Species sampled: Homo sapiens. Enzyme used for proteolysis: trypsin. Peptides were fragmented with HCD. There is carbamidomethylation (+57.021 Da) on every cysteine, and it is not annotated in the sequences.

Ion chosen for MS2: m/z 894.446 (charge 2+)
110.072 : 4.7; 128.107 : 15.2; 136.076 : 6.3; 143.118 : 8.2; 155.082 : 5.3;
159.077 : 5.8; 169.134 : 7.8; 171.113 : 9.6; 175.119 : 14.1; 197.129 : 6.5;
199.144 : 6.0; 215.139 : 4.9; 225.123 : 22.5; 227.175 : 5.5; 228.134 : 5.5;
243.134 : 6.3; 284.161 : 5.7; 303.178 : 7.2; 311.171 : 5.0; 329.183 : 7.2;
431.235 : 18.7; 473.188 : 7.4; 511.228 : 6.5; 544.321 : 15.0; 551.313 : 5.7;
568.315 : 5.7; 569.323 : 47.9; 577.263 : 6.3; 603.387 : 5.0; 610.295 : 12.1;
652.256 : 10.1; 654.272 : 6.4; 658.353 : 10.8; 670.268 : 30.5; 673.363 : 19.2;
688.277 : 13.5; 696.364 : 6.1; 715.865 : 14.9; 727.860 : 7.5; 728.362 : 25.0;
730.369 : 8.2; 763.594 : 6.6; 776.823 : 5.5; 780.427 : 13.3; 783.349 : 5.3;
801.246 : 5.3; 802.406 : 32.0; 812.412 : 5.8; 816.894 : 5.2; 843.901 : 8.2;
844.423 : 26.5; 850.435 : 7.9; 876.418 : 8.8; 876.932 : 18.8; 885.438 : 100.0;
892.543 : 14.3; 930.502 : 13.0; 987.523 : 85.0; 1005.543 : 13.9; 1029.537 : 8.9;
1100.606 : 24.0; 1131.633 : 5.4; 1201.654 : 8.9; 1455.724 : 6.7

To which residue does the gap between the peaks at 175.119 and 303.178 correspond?
Gap of 128.059 observed, consistent with residue mass 128.059 for glutamine (Q).

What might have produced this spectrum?
[+42.0106]-LSDDNTIGKEEIQQR
Confidence: secure, 99%

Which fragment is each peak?
175.119 y1
303.178 y2
431.235 y3
544.321 y4
673.363 y5
802.406 y6
930.502 y7
987.523 y8
1100.606 y9
1201.654 y10
658.353 y11++
715.865 y12++
816.894 y14++
243.134 b2
473.188 b4
688.277 b6
225.123 b2-H2O
670.268 b6-H2O
783.349 b7-H2O
128.107 a1
215.139 a2
885.438 precursor-H2O++
143.118 internal IG-CO
171.113 internal IG
311.171 internal NTI-H2O
329.183 internal NTI